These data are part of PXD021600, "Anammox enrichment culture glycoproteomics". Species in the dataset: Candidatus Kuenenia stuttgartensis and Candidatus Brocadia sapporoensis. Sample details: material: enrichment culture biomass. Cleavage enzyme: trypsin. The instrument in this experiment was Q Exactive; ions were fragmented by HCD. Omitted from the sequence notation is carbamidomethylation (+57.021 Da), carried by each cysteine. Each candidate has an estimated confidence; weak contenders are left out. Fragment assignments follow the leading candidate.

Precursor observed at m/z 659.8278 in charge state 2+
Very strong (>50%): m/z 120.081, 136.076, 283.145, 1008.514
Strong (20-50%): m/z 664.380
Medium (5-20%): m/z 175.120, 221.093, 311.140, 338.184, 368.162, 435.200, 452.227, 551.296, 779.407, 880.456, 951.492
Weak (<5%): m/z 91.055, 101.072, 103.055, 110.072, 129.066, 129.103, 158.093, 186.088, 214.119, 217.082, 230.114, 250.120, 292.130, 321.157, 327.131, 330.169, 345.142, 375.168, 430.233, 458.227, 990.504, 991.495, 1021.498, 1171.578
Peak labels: 175.12 y1+ +R, 338.18 y2+ +Y, 452.23 y3+ +N, 551.30 y4+ +V, 664.38 y5+ +I, 779.41 y6+ +D, 880.46 y7+ +T, 951.49 y8+ +A, 1008.51 y9+ +G, 1171.58 y10+ +Y, 311.14 b2+ +FY, 368.16 b3+ +G, 158.09 y1-NH3+, 321.16 y2-NH3+, 435.20 y3-NH3+, 990.50 y9-H2O+, 991.50 y9-NH3+, 283.15 a2+, 101.07 int GA-CO, 129.07 int GA, 214.12 int VN, 217.08 int TD, 221.09 int YG, 230.11 int GAT, 292.13 int YGA, 330.17 int TDI, 345.14 int GATD, 120.08 imm. F, 136.08 imm. Y
Sequences that fit:
1. FYGATDIVNYR [0.99]
Mods: none
Chemical formula: C61H87N15O18
Monoisotopic mass: 1317.6354 Da
Error: +4.3 ppm
Explained intensity: 95%
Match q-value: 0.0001
Protein match: NADP-dependent isopropanol dehydrogenase (adh, Q1Q2Z1)
Measured neutral mass: 1317.641 Da
Order not fixed by the main ion series: none